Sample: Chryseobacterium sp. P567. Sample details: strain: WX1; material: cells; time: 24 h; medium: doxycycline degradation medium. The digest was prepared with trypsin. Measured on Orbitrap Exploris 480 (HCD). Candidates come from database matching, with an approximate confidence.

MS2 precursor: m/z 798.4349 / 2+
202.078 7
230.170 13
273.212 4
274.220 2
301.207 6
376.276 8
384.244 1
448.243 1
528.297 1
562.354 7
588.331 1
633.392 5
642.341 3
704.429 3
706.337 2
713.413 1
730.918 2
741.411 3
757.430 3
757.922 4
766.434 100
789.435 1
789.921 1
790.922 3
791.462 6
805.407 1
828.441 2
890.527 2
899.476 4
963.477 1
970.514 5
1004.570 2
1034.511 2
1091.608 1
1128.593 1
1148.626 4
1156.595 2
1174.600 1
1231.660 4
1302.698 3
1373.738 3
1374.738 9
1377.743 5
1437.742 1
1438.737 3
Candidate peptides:
1. [TMT6plex]-AM[Oxidation]GSNVSAAWK[TMT6plex] [99%]
Chemical formula: C64[13C]8H116N16[15N]2O20S | Calculated mass: 1594.8543 Da | Precursor mass error: +0.6 ppm | Intensity explained: 80% | Cleavages seen: 10 of 10 | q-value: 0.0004 | Precursor neutral mass: 1594.855 Da | Residues the ladder does not order: none
Ion assignments:
  230.170 tag ion
  273.212 a1
  301.207 b1
  376.276 y1
  384.244 b2-64
  448.243 b2
  528.297 b4-64
  562.354 y2
  633.392 y3
  642.341 b5-64
  704.429 y4
  706.337 b5
  741.411 b6-64
  766.434 parent-64^2
  789.435 parent-18^2
  789.921 parent-17^2
  791.462 y5
  805.407 b6
  828.441 b7-64
  890.527 y6
  899.476 b8-64
  963.477 b8
  970.514 b9-64
  1004.570 y7
  1034.511 b9
  1091.608 y8
  1148.626 y9
  1156.595 b10-64
  1231.660 y10-64